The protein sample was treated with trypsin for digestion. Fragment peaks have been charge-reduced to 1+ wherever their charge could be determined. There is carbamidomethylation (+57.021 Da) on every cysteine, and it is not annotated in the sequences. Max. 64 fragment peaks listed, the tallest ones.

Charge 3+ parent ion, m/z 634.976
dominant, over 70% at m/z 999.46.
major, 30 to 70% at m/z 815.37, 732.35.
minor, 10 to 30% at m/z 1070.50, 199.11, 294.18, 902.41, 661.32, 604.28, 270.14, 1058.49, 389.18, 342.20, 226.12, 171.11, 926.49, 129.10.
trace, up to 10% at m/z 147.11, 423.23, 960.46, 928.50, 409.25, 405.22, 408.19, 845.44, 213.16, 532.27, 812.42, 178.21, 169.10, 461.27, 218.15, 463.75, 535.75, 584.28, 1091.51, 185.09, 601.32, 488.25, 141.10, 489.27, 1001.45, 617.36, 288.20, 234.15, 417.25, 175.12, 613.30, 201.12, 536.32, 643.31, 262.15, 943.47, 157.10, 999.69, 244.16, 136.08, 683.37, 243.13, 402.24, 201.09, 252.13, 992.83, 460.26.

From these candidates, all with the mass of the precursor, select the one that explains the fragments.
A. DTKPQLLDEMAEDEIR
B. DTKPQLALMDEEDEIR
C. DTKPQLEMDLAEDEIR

Option C. Count of matched b and y ions: 7 for A, 6 for B and 14 for C.

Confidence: confident
Annotation:
* 175.12 = y1
* 288.20 = y2
* 417.25 = y3
* 532.27 = y4
* 661.32 = y5
* 732.35 = y6
* 845.44 = y7
* 423.23 = y7^2+
* 960.46 = y8
* 1091.51 = y9
* 683.37 = b6
* 812.42 = b7
* 943.47 = b8
* 1058.49 = b9
* 643.31 = y5-H2O
* 613.30 = b11-NH3^2+